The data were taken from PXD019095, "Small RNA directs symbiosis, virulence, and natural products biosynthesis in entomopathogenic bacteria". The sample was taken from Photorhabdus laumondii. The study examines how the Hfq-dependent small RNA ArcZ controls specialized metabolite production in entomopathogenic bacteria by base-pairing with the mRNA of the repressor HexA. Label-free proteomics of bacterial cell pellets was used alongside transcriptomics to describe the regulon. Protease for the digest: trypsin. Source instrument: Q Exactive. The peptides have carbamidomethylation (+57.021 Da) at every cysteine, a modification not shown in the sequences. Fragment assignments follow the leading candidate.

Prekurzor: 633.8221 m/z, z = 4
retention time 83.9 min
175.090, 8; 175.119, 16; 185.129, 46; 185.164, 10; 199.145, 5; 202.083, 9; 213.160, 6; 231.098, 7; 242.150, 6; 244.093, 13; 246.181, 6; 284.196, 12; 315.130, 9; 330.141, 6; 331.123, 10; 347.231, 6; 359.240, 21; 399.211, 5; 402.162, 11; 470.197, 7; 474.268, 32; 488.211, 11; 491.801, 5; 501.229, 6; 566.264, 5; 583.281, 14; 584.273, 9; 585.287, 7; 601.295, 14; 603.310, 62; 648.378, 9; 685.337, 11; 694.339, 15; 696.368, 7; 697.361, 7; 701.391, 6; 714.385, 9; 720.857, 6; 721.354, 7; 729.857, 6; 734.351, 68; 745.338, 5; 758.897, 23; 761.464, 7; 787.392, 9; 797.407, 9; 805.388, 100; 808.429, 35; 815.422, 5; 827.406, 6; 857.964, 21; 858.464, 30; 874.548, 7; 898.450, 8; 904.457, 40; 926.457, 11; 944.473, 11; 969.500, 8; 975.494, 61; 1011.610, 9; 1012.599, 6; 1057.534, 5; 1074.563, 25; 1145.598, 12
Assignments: 175.119 y(1) | 359.240 y(3) | 474.268 y(4) | 603.310 y(5) | 734.351 y(6) | 805.388 y(7) | 904.457 y(8) | 975.494 y(9) | 1074.563 y(10) | 1145.598 y(11) | 488.211 b(6) | 601.295 b(7) | 714.385 b(8) | 815.422 b(9) | 944.473 b(10) | 470.197 b(6)-H2O | 583.281 b(7)-H2O | 584.273 b(7)-NH3 | 696.368 b(8)-H2O | 926.457 b(10)-H2O | 185.129 internal AL | 202.083 internal NS | 231.098 internal TE | 242.150 internal AVA | 244.093 internal NE | 315.130 internal NEA | 330.141 internal SGAN | 331.123 internal SNE | 402.162 internal SNEA
Suggested sequence: ASGANSILTELSNEAVAVAMEDALR
How sure: confident, 99%
PTMs: none
Formula: C105H178N30O40S
Calculated monoisotopic mass: 2531.2537 Da
Cleavages seen: 15 of 24
Protein: 3-hydroxy-5-phosphonooxypentane-2,4-dione thiolase (lsrF, Q7N2D6)
Protein positions: 108-132
Order not shown by the fragments: A1-S6, L11-E14, A23-L24